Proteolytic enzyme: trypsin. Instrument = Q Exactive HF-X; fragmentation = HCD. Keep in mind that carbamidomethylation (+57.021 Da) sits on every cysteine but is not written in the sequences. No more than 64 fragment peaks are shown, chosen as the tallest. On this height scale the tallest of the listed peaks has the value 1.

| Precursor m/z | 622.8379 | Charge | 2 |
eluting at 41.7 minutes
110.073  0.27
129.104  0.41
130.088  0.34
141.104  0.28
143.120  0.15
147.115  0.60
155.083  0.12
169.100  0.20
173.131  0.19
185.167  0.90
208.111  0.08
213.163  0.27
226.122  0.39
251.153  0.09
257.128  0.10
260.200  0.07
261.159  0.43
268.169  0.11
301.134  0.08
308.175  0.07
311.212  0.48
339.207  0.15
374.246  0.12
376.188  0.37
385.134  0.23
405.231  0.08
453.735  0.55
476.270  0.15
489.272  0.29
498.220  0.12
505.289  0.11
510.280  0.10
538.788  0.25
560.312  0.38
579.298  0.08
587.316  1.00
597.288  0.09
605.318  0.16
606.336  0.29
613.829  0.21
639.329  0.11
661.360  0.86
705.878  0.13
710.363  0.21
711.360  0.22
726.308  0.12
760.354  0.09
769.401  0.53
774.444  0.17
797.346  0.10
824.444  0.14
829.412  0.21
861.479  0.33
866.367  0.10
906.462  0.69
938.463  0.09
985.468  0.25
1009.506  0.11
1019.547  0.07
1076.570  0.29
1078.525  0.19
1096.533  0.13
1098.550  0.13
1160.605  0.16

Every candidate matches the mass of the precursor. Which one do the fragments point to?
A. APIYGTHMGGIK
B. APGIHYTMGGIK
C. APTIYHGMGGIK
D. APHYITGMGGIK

APGIHYTMGGIK, choice B.

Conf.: 99%
What each peak is:
y1 147.115
y2 260.200
y4 374.246
y5 505.289
y6 606.336
y7 769.401
y8 906.462
y8++ 453.735
y9 1019.547
y9++ 510.280
y10 1076.570
y10++ 538.788
y11++ 587.316
b2 169.100
b3 226.122
b4 339.207
b5 476.270
b6 639.329
b10 985.468
b11 1098.550
y1-H2O 129.104
y1-NH3 130.088
b3-H2O 208.111
a2 141.104
a4 311.212
parent-H2O++ 613.829
int. PG 155.083
int. IH 251.153
int. PGI 268.169
int. HY 301.134
int. GIH 308.175
int. PGIH 405.231
H immonium 110.073